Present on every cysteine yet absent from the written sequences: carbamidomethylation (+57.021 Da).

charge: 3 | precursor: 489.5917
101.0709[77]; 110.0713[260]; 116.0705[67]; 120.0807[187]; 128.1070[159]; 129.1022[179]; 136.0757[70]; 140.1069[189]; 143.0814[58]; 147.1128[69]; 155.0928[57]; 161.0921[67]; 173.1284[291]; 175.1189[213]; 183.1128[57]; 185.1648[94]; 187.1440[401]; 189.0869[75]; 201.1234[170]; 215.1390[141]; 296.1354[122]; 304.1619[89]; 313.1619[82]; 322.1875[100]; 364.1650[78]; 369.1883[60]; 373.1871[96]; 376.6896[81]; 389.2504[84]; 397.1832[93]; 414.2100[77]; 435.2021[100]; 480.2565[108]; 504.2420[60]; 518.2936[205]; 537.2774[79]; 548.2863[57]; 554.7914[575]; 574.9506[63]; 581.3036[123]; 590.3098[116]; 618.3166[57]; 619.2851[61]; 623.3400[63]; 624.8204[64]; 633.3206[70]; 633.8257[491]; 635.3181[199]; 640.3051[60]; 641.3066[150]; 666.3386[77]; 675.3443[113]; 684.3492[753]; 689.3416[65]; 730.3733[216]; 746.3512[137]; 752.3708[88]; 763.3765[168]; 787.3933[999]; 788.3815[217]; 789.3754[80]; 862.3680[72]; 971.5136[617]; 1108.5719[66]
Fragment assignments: y1 +R (175.12), y3 +TL (389.25), y4 +E (518.29), y5 +D (633.32), y6 +P (730.37), y7 +G (787.39), y8 +K[Propionyl] (971.51), y9 +H (1108.57), y9++ (554.79), y10++ +A (590.31), y11++ +S (633.83), y12++ +T (684.35), b2 +VT (201.12), y10-H2O++ (581.30), y11-H2O++ (624.82), y12-H2O++ (675.34), b2-H2O (183.11), a2 (173.13), int(TS-CO) (161.09), int(TL-CO) (187.14), int(TS) (189.09), int(TL) (215.14), int(SAH) (296.14), int(HK[Propionyl]) (322.19), int(TSAH) (397.18), int(SAHK[Propionyl]) (480.26), imm. H (110.07)
Putative IDs: {"VTSAHK[Propionyl]GPDETLR": 0.90}
Chemical formula: C62H103N19O22
Calculated monoisotopic mass: 1465.7525 Da
Matched intensity: 65%
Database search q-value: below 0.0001
Protein match: Bifunctional phosphoribosylaminoimidazole carboxylase/phosphoribosylaminoimidazole succinocarboxamide synthetase (PAICS, P22234)
Residues: 299-311
Organism: Homo sapiens
Observed mass: 1465.753 Da

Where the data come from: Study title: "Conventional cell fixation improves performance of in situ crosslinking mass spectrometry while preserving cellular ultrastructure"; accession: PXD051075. Species in the dataset: Escherichia coli and Homo sapiens. Experimental condition: strain: A549; material: cells; treatment: 4% formaldehyde fixation; dose: 1 mM labeling reagent; time: 30 min labeling; medium: Ham's F-12K with 10% FBS. Enzyme used for proteolysis: trypsin. Fragmentation by HCD; spectra measured on Orbitrap Eclipse.